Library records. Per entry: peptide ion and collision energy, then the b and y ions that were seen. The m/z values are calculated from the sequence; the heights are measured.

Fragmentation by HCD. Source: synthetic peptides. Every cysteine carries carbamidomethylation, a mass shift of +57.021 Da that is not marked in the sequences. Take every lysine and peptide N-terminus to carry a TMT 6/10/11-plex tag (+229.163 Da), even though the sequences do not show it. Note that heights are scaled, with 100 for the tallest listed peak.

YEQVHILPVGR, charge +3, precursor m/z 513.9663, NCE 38
175.12 [17%] (y1);
214.63 [4%] (y4^2);
232.14 [5%] (y2);
271.18 [5%] (y5^2);
331.21 [4%] (y3);
393.23 [13%] (b1);
396.25 [8%] (y7^2);
428.26 [90%] (y4);
443.73 [58%] (b5^2);
500.28 [8%] (b6^2);
522.28 [34%] (b2);
541.35 [76%] (y5);
556.82 [3%] (b7^2);
650.33 [100%] (b3);
654.43 [61%] (y6);
749.40 [93%] (b4);
791.49 [16%] (y7);
886.46 [6%] (b5);
890.56 [2%] (y8)

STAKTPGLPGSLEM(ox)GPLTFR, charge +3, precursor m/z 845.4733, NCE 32
175.12 [7%] (y1);
317.20 [4%] (b1);
423.78 [7%] (b4^2);
474.30 [30%] (b5^2);
551.34 [30%] (b7^2);
607.88 [100%] (b8^2);
660.83 [15%] (y12^2);
684.92 [4%] (b10^2);
690.39 [7%] (y6);
728.43 [7%] (b11^2);
784.97 [7%] (b12^2);
837.43 [4%] (y7);
849.50 [11%] (b13^2);
947.59 [4%] (b5);
1214.75 [7%] (b8);
1320.66 [11%] (y12)

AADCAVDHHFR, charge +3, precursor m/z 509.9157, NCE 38
175.12 [34%] (y1);
230.13 [15%] (y3^2);
298.66 [41%] (y4^2);
301.21 [13%] (b1);
322.19 [39%] (y2);
356.17 [9%] (y5^2);
372.24 [24%] (b2);
405.70 [5%] (y6^2);
441.22 [3%] (y7^2);
459.25 [73%] (y3);
487.27 [100%] (b3);
521.24 [6%] (y8^2);
535.25 [5%] (b8^2);
596.31 [84%] (y4);
603.78 [1%] (b9^2);
614.27 [1%] (y10^2);
647.30 [74%] (b4);
677.31 [2%] (b10^2);
711.33 [55%] (y5);
718.34 [58%] (b5);
810.40 [21%] (y6);
817.41 [8%] (b6);
881.44 [7%] (y7);
932.43 [30%] (b7);
1041.47 [2%] (y8);
1069.49 [3%] (b8);
1156.50 [2%] (y9)

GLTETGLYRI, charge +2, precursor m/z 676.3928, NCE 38
132.10 [6%] (y1);
287.19 [57%] (b1);
288.20 [17%] (y2);
400.28 [49%] (b2);
451.27 [13%] (y3);
501.32 [27%] (b3);
564.35 [3%] (y4);
610.85 [81%] (b9^2);
621.37 [14%] (y5);
630.37 [65%] (b4);
722.42 [46%] (y6);
731.41 [21%] (b5);
788.44 [100%] (b6);
851.46 [12%] (y7);
901.52 [75%] (b7);
952.51 [26%] (y8);
1064.58 [21%] (b8);
1065.59 [19%] (y9)